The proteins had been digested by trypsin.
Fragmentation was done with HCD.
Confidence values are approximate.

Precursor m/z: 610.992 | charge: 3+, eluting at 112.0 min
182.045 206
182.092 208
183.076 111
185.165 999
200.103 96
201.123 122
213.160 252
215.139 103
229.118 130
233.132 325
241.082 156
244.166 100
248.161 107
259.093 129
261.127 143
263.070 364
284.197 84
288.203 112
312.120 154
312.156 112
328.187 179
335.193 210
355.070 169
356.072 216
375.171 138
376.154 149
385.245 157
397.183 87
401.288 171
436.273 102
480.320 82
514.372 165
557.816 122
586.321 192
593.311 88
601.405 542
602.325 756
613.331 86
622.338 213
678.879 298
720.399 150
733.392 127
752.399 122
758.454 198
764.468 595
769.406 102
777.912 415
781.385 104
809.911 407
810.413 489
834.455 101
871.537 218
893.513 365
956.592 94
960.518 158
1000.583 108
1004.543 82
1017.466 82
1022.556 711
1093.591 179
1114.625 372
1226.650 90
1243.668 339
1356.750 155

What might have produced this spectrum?
- VLDM(ox)LENEIRPGISTK: firm, 99%

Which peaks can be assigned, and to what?
248.161 y2+ +TK, 335.193 y3+ +S, 758.454 y7+, 871.537 y8+ +I, 436.273 y8++, 1000.583 y9+ +E, 1114.625 y10+ +N, 557.816 y10++, 1243.668 y11+ +E, 622.338 y11++, 1356.750 y12+ +L, 678.879 y12++, 752.399 y13++ +M(ox), 809.911 y14++ +D, 213.160 b2+ +VL, 328.187 b3+ +D, 1226.650 y11-NH3+, 613.331 y11-H2O++, 720.399 y13-CH4SO++, 777.912 y14-CH4SO++, 185.165 a2+, 376.154 internal LDM(ox), 810.413 y14++ isotope
Probable second peptide in the scan: QAEEYSLLLR/2 at m/z 611.33, with 200.103 b2+, 288.203 y2+, 401.288 y3+, 514.372 y4+, 601.405 y5+, 764.468 y6+, 893.513 y7+, 1022.556 y8+, 1093.591 y9+